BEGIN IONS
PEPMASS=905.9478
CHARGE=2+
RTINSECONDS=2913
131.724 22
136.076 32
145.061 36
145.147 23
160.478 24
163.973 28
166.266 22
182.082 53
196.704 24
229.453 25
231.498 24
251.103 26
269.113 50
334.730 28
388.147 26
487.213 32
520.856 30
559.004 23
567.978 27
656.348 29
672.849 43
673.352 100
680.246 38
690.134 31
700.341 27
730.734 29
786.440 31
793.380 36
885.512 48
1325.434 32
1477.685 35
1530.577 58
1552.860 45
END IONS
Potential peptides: {"IGTSSGVAIVSGDQAAAGSY": "very likely, 90%"}
Modifications: none; Molecular formula: C76H123N21O30; Calculated monoisotopic mass: 1809.8745 Da; Mass error: +3.6 ppm; Share of listed intensity explained: 32%; Backbone bonds with an ion: 5 of 19; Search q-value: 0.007; Neutral mass: 1809.881 Da; Residues whose order the peaks leave open: I1-A8, S11-G18
Matched peaks: 182.08 [y1] | 269.11 [y2] | 673.35 [b8] | 786.44 [b9] | 885.51 [b10] | 251.10 [y2-H2O] | 388.15 [internal SGDQ] | 136.08 [imm. Y]

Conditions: Digest: trypsin. Which instrument and fragmentation? Orbitrap Fusion and HCD.